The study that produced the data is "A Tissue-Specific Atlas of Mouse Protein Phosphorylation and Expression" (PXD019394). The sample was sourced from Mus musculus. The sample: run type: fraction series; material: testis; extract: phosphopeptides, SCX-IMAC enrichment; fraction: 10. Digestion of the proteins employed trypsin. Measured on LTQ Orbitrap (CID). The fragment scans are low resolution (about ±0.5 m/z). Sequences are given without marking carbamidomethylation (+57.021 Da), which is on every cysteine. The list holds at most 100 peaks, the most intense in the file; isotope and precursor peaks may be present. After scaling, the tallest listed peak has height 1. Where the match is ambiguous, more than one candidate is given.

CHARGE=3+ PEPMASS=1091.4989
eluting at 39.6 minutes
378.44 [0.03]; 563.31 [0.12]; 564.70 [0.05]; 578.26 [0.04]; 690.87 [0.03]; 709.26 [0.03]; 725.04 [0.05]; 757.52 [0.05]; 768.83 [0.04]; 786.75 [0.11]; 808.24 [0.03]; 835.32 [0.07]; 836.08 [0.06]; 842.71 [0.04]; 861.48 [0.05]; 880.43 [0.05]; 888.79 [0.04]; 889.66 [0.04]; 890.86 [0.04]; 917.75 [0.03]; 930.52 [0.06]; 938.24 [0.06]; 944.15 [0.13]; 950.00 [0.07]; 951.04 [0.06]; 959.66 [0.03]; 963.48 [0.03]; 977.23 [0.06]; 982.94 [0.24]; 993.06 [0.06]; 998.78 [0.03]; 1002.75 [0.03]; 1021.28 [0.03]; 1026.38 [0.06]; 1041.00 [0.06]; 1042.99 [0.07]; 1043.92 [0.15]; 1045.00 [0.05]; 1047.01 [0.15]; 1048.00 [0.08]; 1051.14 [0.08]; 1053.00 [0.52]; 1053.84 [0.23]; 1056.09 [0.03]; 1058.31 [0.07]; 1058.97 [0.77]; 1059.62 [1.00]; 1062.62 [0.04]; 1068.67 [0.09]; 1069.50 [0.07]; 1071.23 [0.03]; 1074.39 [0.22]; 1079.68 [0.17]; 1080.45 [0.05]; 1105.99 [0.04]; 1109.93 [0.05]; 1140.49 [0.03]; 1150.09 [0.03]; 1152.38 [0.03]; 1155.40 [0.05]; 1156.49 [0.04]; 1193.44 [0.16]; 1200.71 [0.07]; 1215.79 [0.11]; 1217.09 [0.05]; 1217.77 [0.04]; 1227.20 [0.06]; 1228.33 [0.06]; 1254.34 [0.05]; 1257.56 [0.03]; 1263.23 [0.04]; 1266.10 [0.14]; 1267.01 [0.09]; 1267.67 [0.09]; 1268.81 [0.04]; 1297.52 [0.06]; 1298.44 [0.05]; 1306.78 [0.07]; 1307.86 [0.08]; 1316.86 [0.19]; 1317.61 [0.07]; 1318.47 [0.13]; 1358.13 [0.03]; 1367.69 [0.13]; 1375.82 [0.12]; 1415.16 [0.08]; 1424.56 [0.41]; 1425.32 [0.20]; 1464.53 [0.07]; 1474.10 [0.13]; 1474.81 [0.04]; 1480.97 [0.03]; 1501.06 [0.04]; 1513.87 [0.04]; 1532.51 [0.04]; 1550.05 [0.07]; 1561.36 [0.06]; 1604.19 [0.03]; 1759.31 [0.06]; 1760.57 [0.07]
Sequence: YYVNTTTNETTWERPSSSPGISAS[+79.9663]PGPHR
Conf.: 0.65
Alternatives: YYVNTTTNETTWERPSSSPGIS[+79.9663]ASPGPHR [0.20]
Positional isomers that this scan does not fully resolve.
Species: Mus musculus
Assignments for the first candidate:
563.31 y5
757.52 y15²⁺
786.75 y16-H3PO4²⁺
880.43 b14²⁺
944.15 y18-H3PO4²⁺ or y26-H2O³⁺
982.94 y27³⁺
993.06 y18²⁺
1043.92 y19²⁺
1058.97 prec-H3PO4³⁺
1059.62 b18²⁺
1155.40 y11
1156.49 y11 isotope
1193.44 b21²⁺
1215.79 y22²⁺
1217.09 y23-H3PO4²⁺
1266.10 y23²⁺
1267.67 y24-H3PO4²⁺
1306.78 b24-H3PO4²⁺
1307.86 y24-H2O²⁺
1316.86 y24²⁺
1318.47 y25-H3PO4²⁺ or y14-H3PO4
1415.16 y26-H2O²⁺
1424.56 y26²⁺
1474.10 y27²⁺
1474.81 b12
1513.87 y15